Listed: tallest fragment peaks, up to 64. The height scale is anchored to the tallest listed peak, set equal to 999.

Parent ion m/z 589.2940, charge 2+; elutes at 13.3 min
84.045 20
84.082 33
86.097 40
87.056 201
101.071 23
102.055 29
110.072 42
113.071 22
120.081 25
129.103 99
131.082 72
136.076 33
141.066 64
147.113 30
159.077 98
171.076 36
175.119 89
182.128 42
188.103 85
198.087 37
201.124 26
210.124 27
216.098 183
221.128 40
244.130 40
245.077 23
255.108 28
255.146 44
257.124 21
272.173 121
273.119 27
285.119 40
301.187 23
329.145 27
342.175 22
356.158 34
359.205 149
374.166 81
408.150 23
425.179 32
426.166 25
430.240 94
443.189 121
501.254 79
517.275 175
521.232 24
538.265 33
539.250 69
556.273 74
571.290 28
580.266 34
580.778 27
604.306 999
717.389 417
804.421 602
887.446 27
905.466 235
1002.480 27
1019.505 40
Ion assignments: 175.119 is y1 +R, 272.173 is y2 +P, 359.205 is y3 +S, 430.240 is y4 +A, 517.275 is y5 +S, 604.306 is y6 +S, 717.389 is y7 +I, 804.421 is y8 +S, 905.466 is y9 +T, 1019.505 is y10 +N, 159.077 is b2 +GT, 273.119 is b3 +N, 374.166 is b4 +T, 255.146 is y2-NH3, 342.175 is y3-NH3, 887.446 is y9-H2O, 1002.480 is y10-NH3, 501.254 is y10-H2O²⁺, 141.066 is b2-H2O, 255.108 is b3-H2O, 356.158 is b4-H2O, 443.189 is b5-H2O, 556.273 is b6-H2O, 131.082 is a2, 580.778 is p-NH3²⁺, 188.103 is TN-CO internal, 198.087 is TN-H2O internal, 201.124 is SI internal, 216.098 is TN internal, 86.097 is immonium L/I, 87.056 is immonium N
Possible peptides:
#1 GTNTSISSASPR - confident
Theoretical neutral mass: 1176.5735 Da; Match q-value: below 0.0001; Species: Nezara viridula; Neutral mass: 1176.573 Da

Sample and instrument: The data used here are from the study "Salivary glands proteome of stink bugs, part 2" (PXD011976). Organism of origin: Nezara viridula. Sample details: material: salivary glands; sex and stage: mature female; extract: soluble protein extract, trypsin digest. Digested with trypsin. What were the spectra measured on? Q Exactive Plus.